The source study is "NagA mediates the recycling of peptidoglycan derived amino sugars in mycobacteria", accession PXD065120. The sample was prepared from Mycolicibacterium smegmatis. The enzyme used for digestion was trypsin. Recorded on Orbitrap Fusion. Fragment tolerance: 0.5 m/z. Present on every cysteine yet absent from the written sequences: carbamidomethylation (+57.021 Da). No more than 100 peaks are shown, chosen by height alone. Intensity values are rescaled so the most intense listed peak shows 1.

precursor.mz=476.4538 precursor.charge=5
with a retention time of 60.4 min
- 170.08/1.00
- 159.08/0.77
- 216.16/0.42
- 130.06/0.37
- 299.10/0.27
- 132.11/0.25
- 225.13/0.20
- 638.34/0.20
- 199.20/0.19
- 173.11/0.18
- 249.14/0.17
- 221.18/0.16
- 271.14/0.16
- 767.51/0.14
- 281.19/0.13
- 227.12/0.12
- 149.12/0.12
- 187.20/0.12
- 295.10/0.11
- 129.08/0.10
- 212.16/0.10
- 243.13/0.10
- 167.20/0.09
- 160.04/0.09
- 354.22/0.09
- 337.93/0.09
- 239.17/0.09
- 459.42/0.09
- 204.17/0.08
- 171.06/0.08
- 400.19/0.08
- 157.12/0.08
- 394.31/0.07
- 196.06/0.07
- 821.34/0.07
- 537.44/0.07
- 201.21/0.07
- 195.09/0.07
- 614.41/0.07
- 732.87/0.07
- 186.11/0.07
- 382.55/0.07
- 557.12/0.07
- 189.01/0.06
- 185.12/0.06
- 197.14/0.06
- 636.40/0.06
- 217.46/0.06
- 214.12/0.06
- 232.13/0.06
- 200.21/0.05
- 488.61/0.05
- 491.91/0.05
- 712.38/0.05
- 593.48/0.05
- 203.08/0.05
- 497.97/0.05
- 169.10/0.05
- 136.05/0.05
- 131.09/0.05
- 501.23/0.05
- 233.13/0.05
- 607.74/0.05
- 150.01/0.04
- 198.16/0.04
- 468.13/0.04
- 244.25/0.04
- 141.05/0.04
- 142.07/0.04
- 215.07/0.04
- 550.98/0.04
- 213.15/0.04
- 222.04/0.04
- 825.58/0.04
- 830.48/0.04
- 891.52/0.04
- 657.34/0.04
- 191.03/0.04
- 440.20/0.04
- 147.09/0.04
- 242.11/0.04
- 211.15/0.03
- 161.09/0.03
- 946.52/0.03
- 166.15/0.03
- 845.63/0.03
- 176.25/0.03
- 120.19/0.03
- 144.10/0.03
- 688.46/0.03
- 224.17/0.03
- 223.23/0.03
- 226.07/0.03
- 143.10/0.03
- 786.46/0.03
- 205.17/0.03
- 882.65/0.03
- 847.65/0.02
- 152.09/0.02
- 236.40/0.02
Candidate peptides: {"LLGMSLDAGGHLTHGFRPNISGK": "highly likely, 90%"}
Elemental formula: C104H168N32O30S; Theoretical neutral mass: 2377.2325 Da; Mass error: +0.1 ppm; Intensity explained: 11%; Bond coverage: 3 of 22; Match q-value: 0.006; Protein: Serine hydroxymethyltransferase (glyA, A0R2V7); Protein positions: 174-196; Observed mass: 2377.233 Da
Fragment ions:
m/z 120.19: Imm-F
m/z 129.08: y1-H2O
m/z 130.06: y1-NH3
m/z 147.09: y1
m/z 187.20: y2-NH3
m/z 199.20: a2
m/z 204.17: y2
m/z 227.12: b2